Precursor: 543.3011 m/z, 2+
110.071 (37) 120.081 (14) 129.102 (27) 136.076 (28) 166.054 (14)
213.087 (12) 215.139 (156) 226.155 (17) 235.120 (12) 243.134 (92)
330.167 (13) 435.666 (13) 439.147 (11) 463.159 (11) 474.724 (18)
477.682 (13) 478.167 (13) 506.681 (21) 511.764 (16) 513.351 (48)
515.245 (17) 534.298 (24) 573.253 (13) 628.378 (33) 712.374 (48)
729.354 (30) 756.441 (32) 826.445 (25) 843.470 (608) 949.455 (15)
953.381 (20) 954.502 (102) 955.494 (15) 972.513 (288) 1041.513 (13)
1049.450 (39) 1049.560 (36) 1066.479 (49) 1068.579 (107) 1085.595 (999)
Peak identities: 215.139 [a2], 226.155 [internal PK], 243.134 [b2], 330.167 [b3], 513.351 [y4], 534.298 [precursor-H2O²⁺], 573.253 [b5], 628.378 [y5], 729.354 [b6], 756.441 [y6], 826.445 [y7-NH3], 843.470 [y7], 954.502 [b8], 955.494 [y8-NH3], 972.513 [y8], 1085.595 [precursor]
Suggested sequence: IESQDRPKL
Confidence: 99%
Other contenders: n/a
PTMs: none | Calculated mass: 1084.5877 Da | From protein: Dipeptidyl peptidase 8 (DPP8, Q6V1X1)

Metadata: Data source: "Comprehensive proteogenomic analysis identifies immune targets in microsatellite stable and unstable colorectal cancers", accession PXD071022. The sample material stems from Homo sapiens. Sample details: material: primary tumor tissue (large intestine); clinical group: colorectal adenocarcinoma; extract: HLA class I peptides (W6/32 immunoprecipitation). Digestion enzyme: none used. Acquisition instrument: Orbitrap Ascend.